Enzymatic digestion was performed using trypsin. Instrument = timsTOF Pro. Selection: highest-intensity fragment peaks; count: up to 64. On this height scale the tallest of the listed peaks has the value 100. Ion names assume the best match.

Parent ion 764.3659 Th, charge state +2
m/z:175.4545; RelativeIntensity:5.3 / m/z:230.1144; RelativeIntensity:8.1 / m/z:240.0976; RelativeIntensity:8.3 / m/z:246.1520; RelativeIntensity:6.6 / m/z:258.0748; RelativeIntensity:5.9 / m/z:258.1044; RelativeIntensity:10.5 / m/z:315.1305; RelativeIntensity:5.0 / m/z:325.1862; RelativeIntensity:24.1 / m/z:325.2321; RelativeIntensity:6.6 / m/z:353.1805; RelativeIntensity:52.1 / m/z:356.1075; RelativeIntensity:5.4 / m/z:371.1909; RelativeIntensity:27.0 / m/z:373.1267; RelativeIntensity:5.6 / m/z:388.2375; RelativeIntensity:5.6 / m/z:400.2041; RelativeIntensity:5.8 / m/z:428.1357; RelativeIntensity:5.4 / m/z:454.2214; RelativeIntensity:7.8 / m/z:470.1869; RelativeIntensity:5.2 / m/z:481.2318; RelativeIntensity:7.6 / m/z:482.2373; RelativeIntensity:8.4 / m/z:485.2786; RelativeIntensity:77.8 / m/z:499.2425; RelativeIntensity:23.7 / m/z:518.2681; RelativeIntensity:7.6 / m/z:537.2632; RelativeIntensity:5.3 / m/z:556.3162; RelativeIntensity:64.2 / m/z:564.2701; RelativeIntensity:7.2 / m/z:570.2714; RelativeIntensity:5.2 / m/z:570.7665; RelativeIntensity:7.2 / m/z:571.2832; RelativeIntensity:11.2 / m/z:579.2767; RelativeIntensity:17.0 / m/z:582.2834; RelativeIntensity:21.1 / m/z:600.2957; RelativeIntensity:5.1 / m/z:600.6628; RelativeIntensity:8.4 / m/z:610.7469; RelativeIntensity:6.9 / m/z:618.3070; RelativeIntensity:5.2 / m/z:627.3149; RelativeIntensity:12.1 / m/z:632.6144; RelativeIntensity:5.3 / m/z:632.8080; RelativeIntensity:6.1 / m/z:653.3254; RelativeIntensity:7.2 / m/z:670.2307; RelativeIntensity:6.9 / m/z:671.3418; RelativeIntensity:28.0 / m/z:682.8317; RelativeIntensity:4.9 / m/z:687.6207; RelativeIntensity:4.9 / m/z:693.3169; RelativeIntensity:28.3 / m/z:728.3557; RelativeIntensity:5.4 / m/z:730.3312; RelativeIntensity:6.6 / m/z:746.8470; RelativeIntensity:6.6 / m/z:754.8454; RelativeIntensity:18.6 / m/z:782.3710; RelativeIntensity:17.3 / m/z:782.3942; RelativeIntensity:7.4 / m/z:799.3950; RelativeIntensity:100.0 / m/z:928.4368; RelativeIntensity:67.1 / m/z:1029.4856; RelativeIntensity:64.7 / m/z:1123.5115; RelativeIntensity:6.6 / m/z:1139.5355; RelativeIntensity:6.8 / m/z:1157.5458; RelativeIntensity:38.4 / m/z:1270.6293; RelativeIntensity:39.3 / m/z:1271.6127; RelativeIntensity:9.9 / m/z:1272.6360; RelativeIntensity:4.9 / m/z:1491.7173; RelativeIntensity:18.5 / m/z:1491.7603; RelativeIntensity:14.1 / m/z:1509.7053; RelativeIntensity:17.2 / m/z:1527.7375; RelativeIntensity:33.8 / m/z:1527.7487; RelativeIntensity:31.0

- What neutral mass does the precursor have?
  1526.717 Da; that is (m/z − 1.00728) times 2.

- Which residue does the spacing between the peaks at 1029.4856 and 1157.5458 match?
  Gap 128.0602: glutamine (Q), residue mass 128.0586.

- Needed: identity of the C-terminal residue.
  Arginine [R].

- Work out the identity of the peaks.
  246.1520 = y2 | 485.2786 = y5 | 556.3162 = y6 | 671.3418 = y7 | 799.3950 = y8 | 400.2041 = y8²⁺ | 928.4368 = y9 | 1029.4856 = y10 | 1157.5458 = y11 | 579.2767 = y11²⁺ | 1270.6293 = y12 | 258.1044 = b2 | 371.1909 = b3 | 499.2425 = b4 | 600.2957 = b5 | 653.3254 = y7-H2O | 782.3710 = y8-NH3 | 1139.5355 = y11-H2O | 570.2714 = y11-H2O²⁺ | 570.7665 = y11-NH3²⁺ | 627.3149 = y12-NH3²⁺ | 240.0976 = b2-H2O | 353.1805 = b3-H2O | 481.2318 = b4-H2O | 582.2834 = b5-H2O | 230.1144 = a2 | 1527.7375 = precursor

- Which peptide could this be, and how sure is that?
  - EQLQTEQDAPAAAR: 99%

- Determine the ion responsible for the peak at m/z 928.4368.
  That peak, m/z 928.4368, is y9: the last 9 residues (EQDAPAAAR), charge 1+.